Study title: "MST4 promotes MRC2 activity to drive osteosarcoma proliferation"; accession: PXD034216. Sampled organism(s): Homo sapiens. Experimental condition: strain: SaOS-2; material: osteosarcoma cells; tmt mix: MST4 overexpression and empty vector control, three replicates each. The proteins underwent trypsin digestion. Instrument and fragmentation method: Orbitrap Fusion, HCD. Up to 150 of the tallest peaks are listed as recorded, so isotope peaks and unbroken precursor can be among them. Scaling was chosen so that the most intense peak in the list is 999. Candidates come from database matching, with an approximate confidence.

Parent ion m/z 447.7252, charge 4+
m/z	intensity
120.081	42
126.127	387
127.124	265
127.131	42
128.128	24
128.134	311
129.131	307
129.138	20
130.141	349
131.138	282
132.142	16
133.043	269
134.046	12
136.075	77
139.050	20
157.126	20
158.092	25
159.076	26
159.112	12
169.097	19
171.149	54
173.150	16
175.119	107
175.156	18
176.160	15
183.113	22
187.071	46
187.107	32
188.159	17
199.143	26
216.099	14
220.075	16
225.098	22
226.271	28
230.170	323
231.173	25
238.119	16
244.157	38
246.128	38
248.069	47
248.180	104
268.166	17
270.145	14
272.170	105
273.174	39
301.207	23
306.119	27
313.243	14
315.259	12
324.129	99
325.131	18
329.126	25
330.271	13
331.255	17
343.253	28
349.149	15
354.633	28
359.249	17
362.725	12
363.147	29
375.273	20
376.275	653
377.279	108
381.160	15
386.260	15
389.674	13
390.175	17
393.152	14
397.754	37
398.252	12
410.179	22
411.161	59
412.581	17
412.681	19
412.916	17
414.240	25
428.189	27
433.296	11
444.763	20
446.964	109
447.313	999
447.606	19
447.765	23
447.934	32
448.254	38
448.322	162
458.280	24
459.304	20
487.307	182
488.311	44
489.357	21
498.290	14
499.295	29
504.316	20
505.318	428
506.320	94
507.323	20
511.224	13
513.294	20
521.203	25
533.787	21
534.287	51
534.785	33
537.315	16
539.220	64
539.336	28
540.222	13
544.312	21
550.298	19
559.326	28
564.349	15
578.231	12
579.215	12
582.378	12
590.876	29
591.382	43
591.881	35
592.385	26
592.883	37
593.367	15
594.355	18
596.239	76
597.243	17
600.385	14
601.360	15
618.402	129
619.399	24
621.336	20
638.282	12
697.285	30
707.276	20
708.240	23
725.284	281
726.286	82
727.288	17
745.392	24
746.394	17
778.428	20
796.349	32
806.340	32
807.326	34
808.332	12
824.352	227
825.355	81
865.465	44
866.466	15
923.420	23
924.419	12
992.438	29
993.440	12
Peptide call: DAHSQGEVVSC[+57.0215]LEK[+229.1629] (firm, 99%)
PTMs: carbamidomethylation on C11 and a TMT 6/10/11-plex tag on K14
Mass error: -0.3 ppm
Intensity explained: 65%
Protein match: Golgi apparatus protein 1 (GLG1, Q92896)
Residues: 259-272
Peak annotations: 376.275 (y1); 505.318 (y2); 618.402 (y3); 778.428 (y4); 865.465 (y5); 187.071 (b2); 324.129 (b3); 411.161 (b4); 539.220 (b5); 596.239 (b6); 725.284 (b7); 363.147 (b7^2+); 824.352 (b8); 412.681 (b8^2+); 923.420 (b9); 359.249 (y1-17); 487.307 (y2-18); 244.157 (y2-18^2+); 600.385 (y3-18); 306.119 (b3-18); 393.152 (b4-18); 578.231 (b6-18); 579.215 (b6-17); 707.276 (b7-18); 354.633 (b7-17^2+); 806.340 (b8-18); 807.326 (b8-17); 992.438 (b10-18); 159.076 (a2); 511.224 (a5); 697.285 (a7); 159.112 (VS-28 internal); 169.097 (VS-18 internal); 171.149 (VV-28 internal); 187.107 (VS internal); 199.143 (VV internal); 216.099 (SQ internal); 220.075 (SC[+57.0215]-28 internal); 225.098 (HS internal); 248.069 (SC[+57.0215] internal); 410.179 (HSQG internal); 133.043 (immonium C(cam)); 230.170 (whole tag); 126.127 (tag reporter); 127.124 (tag reporter); 127.131 (tag reporter); 128.128 (tag reporter); 128.134 (tag reporter); 129.131 (tag reporter); 129.138 (tag reporter); 130.141 (tag reporter); 131.138 (tag reporter); 132.142 (tag reporter M+1); 134.046 (immonium C(cam) M+1); 231.173 (whole tag M+1); 325.131 (b3 M+1); 377.279 (y1 M+1); 488.311 (y2-18 M+1); 506.320 (y2 M+1); 507.323 (y2 M+2); 540.222 (b5 M+1); 597.243 (b6 M+1); 726.286 (b7 M+1); 727.288 (b7 M+2); 808.332 (b8-17 M+1); 825.355 (b8 M+1); 866.466 (y5 M+1); 924.419 (b9 M+1); 993.440 (b10-18 M+1)